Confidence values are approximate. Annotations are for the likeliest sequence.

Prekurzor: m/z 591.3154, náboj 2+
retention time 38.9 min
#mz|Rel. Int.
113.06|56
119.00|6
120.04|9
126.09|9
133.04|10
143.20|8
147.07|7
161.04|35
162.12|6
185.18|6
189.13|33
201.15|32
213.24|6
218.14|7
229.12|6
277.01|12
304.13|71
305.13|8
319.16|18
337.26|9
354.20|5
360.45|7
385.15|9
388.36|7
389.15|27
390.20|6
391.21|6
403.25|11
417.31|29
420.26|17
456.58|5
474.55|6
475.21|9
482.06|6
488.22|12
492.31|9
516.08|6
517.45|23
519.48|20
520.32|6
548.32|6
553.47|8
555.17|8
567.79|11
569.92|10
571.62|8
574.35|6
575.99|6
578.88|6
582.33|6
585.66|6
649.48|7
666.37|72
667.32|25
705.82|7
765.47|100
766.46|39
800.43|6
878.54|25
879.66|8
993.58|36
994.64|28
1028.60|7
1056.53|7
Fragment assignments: 147.07: y1, 218.14: y2, 319.16: y3, 420.26: y4, 519.48: y5, 666.37: y6, 765.47: y7, 878.54: y8, 993.58: y9, 189.13: b2, 304.13: b3, 417.31: b4, 201.15: y2-NH3, 403.25: y4-NH3, 161.04: a2, 389.15: a4, 582.33: p-H2O(2+), 120.04: F immonium, 520.32: y5 13C, 667.32: y6 13C, 766.46: y7 13C, 879.66: y8 13C, 994.64: y9 13C
Candidate peptides:
1. GMDIVFVTTAK	99%
Mods: none
Monoisotopic mass: 1180.6162 Da
Precursor mass error: +0.0 ppm
Intensity explained: 64%
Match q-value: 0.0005
Species: Ruminiclostridium cellulolyticum
Residues whose order the peaks leave open: G1-M2

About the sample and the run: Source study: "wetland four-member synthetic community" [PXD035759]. Cell pellets lysed in SDS/DTT buffer at 60 °C, TCA/acetone precipitation, filter-aided sample preparation with Trypsin/LysC digestion; 2D-LC-MS/MS, label-free, on an Orbitrap instrument. Proteolysis was carried out with trypsin. Acquisition: HCD on LTQ Orbitrap Elite. Fragment tolerance: 0.5 m/z.